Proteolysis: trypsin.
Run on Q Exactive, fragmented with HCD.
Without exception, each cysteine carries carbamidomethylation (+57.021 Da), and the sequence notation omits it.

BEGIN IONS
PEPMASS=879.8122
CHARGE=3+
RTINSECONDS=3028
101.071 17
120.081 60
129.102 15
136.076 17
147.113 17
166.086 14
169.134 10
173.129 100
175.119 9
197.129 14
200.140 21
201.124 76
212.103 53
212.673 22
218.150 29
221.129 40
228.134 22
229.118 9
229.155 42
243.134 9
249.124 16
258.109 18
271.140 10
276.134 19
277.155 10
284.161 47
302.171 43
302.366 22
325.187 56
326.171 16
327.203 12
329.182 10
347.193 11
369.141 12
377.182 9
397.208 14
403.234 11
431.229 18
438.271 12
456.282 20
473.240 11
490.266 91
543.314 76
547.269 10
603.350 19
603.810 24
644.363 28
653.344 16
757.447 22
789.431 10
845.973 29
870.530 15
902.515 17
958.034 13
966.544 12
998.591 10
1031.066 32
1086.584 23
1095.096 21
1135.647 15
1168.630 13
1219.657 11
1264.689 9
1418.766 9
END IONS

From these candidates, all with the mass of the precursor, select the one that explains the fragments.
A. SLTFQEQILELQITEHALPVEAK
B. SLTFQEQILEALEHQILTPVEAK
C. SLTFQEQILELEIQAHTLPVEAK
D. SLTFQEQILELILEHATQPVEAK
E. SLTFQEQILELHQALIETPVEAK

The peptide is SLTFQEQILEALEHQILTPVEAK (B).

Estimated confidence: 0.99
Matched peaks: y1 = 147.113, y2 = 218.150, y3 = 347.193, y5 = 543.314, y6 = 644.363, y7 = 757.447, y8 = 870.530, y9 = 998.591, y10 = 1135.647, y11 = 1264.689, y14 2+ = 789.431, y15 2+ = 845.973, y16 2+ = 902.515, y17 2+ = 966.544, y18 2+ = 1031.066, y19 2+ = 1095.096, y20 2+ = 1168.630, b2 = 201.124, b3 = 302.171, y1-H2O = 129.102, y2-H2O = 200.140, y3-H2O = 329.182, y17-NH3 2+ = 958.034, y19-NH3 2+ = 1086.584, b3-H2O = 284.161, b4-H2O = 431.229, a2 = 173.129, int PV-CO = 169.134, int PV = 197.129, int TF-CO = 221.129, int VE = 229.118, int LE = 243.134, int TF = 249.124, int QE = 258.109, int FQ = 276.134, int PVE = 326.171, int TFQ = 377.182, int PVEA = 397.208, int QILT = 456.282, int LTFQ = 490.266, Imm-Q = 101.071, Imm-F = 120.081